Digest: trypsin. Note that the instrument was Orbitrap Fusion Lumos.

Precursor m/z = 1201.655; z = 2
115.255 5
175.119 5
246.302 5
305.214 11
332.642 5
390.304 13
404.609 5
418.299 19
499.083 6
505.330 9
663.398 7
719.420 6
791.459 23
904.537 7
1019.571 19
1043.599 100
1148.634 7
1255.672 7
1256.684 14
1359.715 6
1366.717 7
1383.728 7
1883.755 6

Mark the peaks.
- 175.119: y_1
- 305.214: tag ion
- 390.304: a_1
- 418.299: b_1
- 505.330: b_2
- 663.398: b_4
- 719.420: y_7
- 791.459: b_5
- 904.537: b_6
- 1019.571: b_7
- 1043.599: y_11
- 1255.672: y_13
- 1359.715: b_10
- 1366.717: y_14-NH3
- 1383.728: y_14

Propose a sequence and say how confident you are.
1. (tmtpro)-ISSAQLDQPDPGAVAAAAIFR, almost certain

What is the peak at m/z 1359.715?
Ion: b_10. m/z: 1359.715. Corresponds to the first 10 residues (ISSAQLDQPD), charge 1+.

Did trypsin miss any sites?
Count: 0.

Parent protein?
Triokinase/FMN cyclase (Tkfc, Q8VC30), residues 547 to 567.

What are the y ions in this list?
y1, y7, y11, y13 and y14.